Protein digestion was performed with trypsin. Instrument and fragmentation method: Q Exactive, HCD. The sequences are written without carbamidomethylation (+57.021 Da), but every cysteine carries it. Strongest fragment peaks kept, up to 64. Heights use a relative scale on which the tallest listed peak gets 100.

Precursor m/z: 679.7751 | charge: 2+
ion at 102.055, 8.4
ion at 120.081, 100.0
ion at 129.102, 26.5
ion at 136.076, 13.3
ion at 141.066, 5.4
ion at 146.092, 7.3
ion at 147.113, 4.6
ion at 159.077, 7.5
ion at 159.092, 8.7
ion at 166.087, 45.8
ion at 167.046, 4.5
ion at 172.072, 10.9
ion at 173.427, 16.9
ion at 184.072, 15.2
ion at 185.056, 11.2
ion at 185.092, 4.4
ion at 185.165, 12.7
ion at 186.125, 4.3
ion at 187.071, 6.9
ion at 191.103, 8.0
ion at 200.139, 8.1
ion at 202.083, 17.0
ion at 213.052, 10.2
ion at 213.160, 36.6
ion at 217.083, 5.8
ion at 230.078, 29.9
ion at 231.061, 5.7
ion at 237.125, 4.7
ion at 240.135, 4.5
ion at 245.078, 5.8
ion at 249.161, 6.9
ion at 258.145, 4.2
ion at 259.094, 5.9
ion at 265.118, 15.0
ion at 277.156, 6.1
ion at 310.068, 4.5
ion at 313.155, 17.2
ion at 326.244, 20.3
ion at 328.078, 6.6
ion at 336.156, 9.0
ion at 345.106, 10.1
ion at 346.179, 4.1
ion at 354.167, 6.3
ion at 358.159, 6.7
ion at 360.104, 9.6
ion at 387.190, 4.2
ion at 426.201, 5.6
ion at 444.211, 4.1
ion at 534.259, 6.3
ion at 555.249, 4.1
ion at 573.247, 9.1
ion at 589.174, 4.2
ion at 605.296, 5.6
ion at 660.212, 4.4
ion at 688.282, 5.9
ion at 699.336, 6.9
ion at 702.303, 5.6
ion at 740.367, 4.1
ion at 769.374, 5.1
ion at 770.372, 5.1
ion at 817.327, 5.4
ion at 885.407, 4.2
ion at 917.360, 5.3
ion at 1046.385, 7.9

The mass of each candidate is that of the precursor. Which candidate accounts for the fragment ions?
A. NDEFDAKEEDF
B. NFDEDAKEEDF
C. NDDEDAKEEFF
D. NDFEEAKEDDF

C

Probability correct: 99%
Fragment assignments:
ion	m/z
imm. E	102.06
imm. F	120.08
internal DA-CO	159.08
y1	166.09
internal DA	187.07
internal AK	200.14
a2	202.08
b2-NH3	213.05
internal DE-CO	217.08
b2	230.08
internal DD	231.06
internal KE-H2O	240.14
internal DE	245.08
internal KE	258.15
internal EE	259.09
y2	313.16
b3-NH3	328.08
b3	345.11
internal DDE	360.10
internal KEE	387.19
internal EDAK	444.21
internal KEEF	534.26
b5	589.17
b6	660.21
y5	699.34
y6	770.37
y7	885.41
b9	1046.39